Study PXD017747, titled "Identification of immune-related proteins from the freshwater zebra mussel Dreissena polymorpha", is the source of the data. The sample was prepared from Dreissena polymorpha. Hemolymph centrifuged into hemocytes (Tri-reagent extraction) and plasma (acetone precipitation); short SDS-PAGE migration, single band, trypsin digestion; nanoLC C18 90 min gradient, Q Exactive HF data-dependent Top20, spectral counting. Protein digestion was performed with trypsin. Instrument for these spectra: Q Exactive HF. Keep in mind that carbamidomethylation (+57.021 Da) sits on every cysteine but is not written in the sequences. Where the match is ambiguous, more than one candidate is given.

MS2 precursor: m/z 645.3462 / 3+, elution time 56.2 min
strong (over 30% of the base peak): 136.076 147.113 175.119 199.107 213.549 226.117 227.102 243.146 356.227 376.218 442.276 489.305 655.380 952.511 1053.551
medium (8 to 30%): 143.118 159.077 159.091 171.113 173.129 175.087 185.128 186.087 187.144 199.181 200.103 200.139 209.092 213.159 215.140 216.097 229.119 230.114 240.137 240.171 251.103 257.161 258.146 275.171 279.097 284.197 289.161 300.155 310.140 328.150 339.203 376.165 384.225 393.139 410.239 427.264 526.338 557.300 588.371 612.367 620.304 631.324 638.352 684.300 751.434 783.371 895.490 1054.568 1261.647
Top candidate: AK(carb)IAVEPETGGSYVITQK
Probability: 0.80
Alternative assignments: (carb)-AKIAVEPETGGSYVITQK [0.10]
These differ only in where the modification sits.
Species: Dreissena polymorpha
Annotated peaks (best match):
136.076	imm. Y
143.118	internal-AV-CO
147.113	y1
159.077	internal-TG
171.113	internal-AV
185.128	internal-IA
187.144	internal-IT-CO
199.107	internal-EP-CO
209.092	internal-EP-H2O
213.159	internal-VI
215.140	internal-IT
216.097	internal-TGG
226.117	b2-NH3
227.102	internal-EP
229.119	internal-VE
230.114	internal-TQ
243.146	b2
251.103	internal-SY
257.161	y2-H2O
258.146	y2-NH3
275.171	y2
284.197	internal-IAV
300.155	internal-AVE
310.140	internal-PET-H2O
328.150	internal-PET
339.203	b3-NH3
356.227	b3
376.218	y3
410.239	b4-NH3
427.264	b4
489.305	y4
526.338	b5
588.371	y5
631.324	y12-H2O++
638.352	b6-NH3
655.380	b6
751.434	y6
895.490	y8
952.511	y9
1053.551	y10
1261.647	y12-H2O